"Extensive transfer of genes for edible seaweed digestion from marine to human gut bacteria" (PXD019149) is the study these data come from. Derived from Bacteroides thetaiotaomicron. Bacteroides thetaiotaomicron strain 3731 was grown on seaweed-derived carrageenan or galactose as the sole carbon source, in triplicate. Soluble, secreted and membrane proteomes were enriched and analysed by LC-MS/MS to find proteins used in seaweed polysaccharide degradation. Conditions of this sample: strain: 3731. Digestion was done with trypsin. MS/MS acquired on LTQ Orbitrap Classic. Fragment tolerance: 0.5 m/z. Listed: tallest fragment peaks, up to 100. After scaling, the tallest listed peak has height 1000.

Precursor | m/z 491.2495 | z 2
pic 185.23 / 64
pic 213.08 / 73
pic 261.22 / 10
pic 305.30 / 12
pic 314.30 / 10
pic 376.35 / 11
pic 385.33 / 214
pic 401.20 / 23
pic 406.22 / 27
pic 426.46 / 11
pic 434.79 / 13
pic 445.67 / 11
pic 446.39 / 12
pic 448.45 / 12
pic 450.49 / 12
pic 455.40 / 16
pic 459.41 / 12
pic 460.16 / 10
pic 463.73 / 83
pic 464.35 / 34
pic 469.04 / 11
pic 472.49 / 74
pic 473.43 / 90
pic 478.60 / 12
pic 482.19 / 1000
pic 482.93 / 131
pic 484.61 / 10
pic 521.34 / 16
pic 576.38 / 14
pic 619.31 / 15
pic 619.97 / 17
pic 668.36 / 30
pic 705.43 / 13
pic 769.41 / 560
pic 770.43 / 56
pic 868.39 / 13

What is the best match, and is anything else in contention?
LVTM[Oxidation]DTSAK [confident]

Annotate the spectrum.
{"185.23": "a2", "213.08": "b2", "385.33": "y7++", "406.22": "y4", "482.19": "prec-H2O++", "668.36": "y6", "769.41": "y7", "770.43": "y7 13C"}

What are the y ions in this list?
y4, y6 and y7.

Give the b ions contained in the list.
b2.